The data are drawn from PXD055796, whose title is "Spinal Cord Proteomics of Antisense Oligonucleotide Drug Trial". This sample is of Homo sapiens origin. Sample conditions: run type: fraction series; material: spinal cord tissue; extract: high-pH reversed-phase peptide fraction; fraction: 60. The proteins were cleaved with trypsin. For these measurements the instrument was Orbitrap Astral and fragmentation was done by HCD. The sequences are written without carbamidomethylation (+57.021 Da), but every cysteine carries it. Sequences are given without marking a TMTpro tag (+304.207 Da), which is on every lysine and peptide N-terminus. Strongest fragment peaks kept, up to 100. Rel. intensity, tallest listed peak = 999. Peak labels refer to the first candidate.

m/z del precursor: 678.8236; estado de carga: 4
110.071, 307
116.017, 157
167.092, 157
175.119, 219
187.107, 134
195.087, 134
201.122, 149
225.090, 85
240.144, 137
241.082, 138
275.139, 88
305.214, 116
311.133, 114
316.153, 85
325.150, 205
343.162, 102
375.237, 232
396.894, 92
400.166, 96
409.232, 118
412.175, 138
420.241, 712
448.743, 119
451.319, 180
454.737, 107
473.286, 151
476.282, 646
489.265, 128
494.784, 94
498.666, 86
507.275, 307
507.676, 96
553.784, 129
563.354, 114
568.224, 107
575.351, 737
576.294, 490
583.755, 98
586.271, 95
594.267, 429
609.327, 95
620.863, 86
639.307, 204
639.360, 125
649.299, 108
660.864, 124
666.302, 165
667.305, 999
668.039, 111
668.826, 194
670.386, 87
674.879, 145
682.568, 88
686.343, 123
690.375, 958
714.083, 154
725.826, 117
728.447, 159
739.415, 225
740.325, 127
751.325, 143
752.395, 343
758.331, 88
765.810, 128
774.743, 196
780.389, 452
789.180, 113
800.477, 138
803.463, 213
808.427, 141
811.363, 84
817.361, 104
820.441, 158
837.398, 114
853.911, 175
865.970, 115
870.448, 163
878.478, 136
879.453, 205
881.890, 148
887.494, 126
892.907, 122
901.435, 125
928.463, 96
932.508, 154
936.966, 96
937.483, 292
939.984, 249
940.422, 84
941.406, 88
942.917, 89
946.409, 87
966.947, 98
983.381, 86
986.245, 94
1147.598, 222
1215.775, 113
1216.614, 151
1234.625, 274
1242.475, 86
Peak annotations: 175.119 is y1 +R; 375.237 is y3 +SL; 476.282 is y4 +T; 575.351 is y5 +V; 690.375 is y6 +D; 803.463 is y7 +I; 932.508 is y8 +E; 1147.598 is y10 +NT; 1234.625 is y11 +S; 686.343 is y12++ +H; 837.398 is y15++ +NMG; 966.947 is y17++ +VC; 420.241 is b1 +N(deam); 507.275 is b2 +S; 667.305 is b3 +C; 780.389 is b4 +I; 879.453 is b5 +V; 1216.614 is y11-H2O; 489.265 is b2-H2O; 649.299 is b3-H2O; 881.890 is b13-H2O++; 946.409 is b14-H2O++; 639.307 is a3; 752.395 is a4; 167.092 is internal GH-CO; 195.087 is internal GH; 201.122 is internal VT; 316.153 is internal DVT; 110.071 is imm H; 305.214 is whole tag
Peptide call: N(deam)SCIVCNMGHSNTEIDVTSLR (very high)
Formula: C103[13C]7H183N31[15N]2O40S3; Calculated mass: 2711.2638 Da; Bonds covered: 16 of 20; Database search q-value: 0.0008; Source protein: S-adenosylhomocysteine hydrolase-like protein 1 (AHCYL1, O43865); Location: 390-410; Taxon: Homo sapiens; Order taken from the database: N7-G9, N12-T13, S19-L20